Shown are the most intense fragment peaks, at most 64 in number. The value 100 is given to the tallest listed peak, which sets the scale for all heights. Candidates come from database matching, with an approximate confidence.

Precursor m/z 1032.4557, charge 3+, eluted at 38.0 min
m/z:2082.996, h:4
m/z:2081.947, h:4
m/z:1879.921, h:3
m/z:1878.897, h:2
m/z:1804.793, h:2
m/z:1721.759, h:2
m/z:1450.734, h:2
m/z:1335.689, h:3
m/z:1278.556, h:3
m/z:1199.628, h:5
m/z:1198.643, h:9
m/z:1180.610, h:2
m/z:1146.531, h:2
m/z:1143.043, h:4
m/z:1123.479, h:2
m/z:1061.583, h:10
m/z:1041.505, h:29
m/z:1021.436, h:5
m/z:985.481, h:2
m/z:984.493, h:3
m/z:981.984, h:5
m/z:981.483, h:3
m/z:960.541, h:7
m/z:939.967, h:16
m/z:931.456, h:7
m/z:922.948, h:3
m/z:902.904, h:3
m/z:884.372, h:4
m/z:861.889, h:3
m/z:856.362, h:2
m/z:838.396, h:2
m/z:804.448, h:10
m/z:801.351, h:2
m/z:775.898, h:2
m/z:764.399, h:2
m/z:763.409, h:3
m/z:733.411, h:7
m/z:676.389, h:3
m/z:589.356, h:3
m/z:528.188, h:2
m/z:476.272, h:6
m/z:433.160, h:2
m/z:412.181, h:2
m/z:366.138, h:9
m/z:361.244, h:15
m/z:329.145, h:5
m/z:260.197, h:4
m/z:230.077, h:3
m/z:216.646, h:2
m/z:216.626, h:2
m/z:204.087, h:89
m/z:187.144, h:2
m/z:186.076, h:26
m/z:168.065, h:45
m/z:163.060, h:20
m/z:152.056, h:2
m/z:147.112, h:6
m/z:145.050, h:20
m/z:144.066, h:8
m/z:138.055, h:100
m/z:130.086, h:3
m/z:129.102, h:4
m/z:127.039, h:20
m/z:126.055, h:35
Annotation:
147.112  y1 +K
260.197  y2 +I
361.244  y3 +T
476.272  y4 +D
589.356  y5 +L
676.389  y6 +S
733.411  y7 +G
804.448  y8 +A
960.541  y10 +GV
1061.583  y11 +T
1198.643  y12 +H
1335.689  y13 +H
775.898  y15(2+) +TN
230.077  b2 +DN
329.145  b3 +V
1146.531  b11
129.102  y1-18
130.086  y1-17
412.181  b4-18
138.055  ox HexNAc fragment
144.066  ox HexNAc fragment
168.065  ox HexNAc-2H2O
186.076  ox HexNAc-H2O
204.087  ox HexNAc
366.138  ox HexHexNAc
528.188  ox Hex2HexNAc
939.967  Y0(2+)
1041.505  Y1(2+)
1143.043  Y2(2+)
Rank 1: DN(+1216.42)VTNHHTGVAGSLDTIK
Reliability: 90%
Could also be: none close
Modifications: an N-glycan of composition HexNAc2Hex5 on N2
Formula: C124H203N27O64
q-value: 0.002
Protein: chitinase (NFIA_070090, A1D7Z4)

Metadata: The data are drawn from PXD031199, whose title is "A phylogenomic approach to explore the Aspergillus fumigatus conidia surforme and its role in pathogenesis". Enzyme used for proteolysis: trypsin. Instrument used: Q Exactive HF.